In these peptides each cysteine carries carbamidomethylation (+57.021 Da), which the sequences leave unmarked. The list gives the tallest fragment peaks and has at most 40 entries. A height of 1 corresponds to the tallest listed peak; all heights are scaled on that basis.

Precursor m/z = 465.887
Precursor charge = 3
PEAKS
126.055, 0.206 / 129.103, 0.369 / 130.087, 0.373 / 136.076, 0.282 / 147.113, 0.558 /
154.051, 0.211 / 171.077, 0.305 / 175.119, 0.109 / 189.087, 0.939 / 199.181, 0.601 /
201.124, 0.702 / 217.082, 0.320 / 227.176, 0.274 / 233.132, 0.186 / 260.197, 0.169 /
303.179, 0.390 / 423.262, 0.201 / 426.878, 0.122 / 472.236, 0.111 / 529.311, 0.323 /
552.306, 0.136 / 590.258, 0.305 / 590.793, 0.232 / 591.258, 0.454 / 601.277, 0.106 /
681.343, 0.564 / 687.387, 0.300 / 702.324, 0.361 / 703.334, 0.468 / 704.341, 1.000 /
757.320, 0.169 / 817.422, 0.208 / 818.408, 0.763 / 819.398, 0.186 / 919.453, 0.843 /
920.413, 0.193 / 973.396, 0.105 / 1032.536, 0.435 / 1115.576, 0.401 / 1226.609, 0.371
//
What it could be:
#1 SEM(ox)LTHEEYLK (prob. 99%)
Modifications: oxidation on M3; Monoisotopic mass: 1394.6388 Da; Matched intensity: 45%; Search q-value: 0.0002; Source protein: Protein Abitram (LOC113499520, A0A7E5W579); Neutral mass: 1394.639 Da; Stretches of unproven order: S1-E2
What each peak is:
- y1-H2O, 129.103
- y1-NH3, 130.087
- imm Y, 136.076
- y1, 147.113
- a2, 189.087
- b2, 217.082
- y2, 260.197
- y3, 423.262
- y4, 552.306
- y5, 681.343
- y6, 818.408
- y7, 919.453
- b8, 973.396
- y8, 1032.536
- y9-CH4SO, 1115.576

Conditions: Species in the dataset: Spodoptera frugiperda and Trichoplusia ni. Experimental condition: strain: High Five; material: cells; extract: tryptic peptides, high pH reversed-phase prefractionated; method: MaxQuant Andromeda peak list, HCD FTMS. Protease: trypsin. Fragment peaks have been charge-reduced to 1+ wherever their charge could be determined.